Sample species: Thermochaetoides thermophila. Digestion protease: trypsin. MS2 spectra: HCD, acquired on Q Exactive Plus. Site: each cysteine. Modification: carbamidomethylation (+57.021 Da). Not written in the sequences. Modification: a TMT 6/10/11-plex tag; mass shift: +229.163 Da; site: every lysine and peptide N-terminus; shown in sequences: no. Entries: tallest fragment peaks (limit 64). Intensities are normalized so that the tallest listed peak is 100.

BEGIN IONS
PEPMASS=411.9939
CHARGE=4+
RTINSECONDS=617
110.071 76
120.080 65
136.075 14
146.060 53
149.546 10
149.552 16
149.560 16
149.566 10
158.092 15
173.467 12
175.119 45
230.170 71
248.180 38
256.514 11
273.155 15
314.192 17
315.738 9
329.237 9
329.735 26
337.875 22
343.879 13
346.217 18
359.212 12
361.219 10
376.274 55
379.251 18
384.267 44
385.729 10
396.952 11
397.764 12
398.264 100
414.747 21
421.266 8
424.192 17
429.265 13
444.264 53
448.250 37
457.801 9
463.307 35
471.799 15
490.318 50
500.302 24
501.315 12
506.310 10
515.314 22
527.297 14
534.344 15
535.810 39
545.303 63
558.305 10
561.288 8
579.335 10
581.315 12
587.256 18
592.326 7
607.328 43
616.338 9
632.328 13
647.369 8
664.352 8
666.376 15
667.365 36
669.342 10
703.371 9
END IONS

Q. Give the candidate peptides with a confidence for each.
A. KAHFSAPSSVR
Chance of being right: 99%

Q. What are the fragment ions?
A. {"imm. H": 110.071, "imm. F": 120.080, "y1-NH3": 158.092, "y1": 175.119, "intact tag": 230.170, "y5^2": 273.155, "b2^2": 329.735, "b5^3": 343.879, "y3": 361.219, "b3^2": 398.264, "y4": 448.250, "b4^2": 471.799, "b5-H2O^2": 506.310, "b5^2": 515.314, "y5-H2O": 527.297, "y5": 545.303, "y6": 616.338, "y7": 703.371}

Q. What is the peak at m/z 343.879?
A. The ion b5^3 gives the peak at m/z 343.879; it corresponds to the first 5 residues (KAHFS), charge 3+.

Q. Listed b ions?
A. b2, b3, b4 and b5.

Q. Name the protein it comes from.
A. 60S ribosomal protein L26-like protein (CTHT_0007360, G0RYN9, Chaetomium thermophilum), residues 16 to 26.

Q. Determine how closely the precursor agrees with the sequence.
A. The calculated m/z is 411.9951, so the error is -2.9 ppm.